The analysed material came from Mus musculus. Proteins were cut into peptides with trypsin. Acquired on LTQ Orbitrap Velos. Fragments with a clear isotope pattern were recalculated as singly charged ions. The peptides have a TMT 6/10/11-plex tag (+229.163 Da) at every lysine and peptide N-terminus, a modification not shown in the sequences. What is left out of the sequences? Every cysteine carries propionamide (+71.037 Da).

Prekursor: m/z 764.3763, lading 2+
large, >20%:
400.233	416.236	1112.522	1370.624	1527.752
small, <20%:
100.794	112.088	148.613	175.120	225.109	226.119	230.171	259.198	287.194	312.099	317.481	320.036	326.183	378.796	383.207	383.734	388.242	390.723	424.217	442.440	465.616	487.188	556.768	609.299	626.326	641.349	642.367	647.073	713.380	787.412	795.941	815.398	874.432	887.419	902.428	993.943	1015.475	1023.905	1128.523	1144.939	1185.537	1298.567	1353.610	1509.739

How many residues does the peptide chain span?
A total of 12 residues.

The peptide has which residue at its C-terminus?
Arginine, i.e. R.

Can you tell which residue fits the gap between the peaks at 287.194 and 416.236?
A residue mass of 129.043, that of glutamate (E), matches the observed gap of 129.042.

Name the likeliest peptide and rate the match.
GEPQCSPEGPAR
Confidence in the match: very high, 99%

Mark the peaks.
{"imm. R-NH3": 112.088, "y1+": 175.120, "internal PQ": 226.119, "cleaved tag": 230.171, "a1+": 259.198, "b1+": 287.194, "y3-NH3+": 326.183, "y4-NH3+": 383.207, "a2+": 388.242, "y4+": 400.233, "b2+": 416.236, "y10++": 556.768, "y6-NH3+": 609.299, "y6+": 626.326, "b4+": 641.349, "b5+": 815.398, "a6+": 874.432, "y8+": 887.419, "b6+": 902.428, "y9+": 1015.475, "y10+": 1112.522, "b8+": 1128.523, "b9+": 1185.537, "parent+": 1527.752}

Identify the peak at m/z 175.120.
m/z 175.120 represents y1+, namely the last residue (R), charge 1+.

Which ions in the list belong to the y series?
y1, y4, y6, y8, y9 and y10.

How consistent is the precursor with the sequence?
The calculated value is m/z 764.3748, and the resulting error is +2.0 ppm.

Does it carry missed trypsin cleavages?
Count: 0.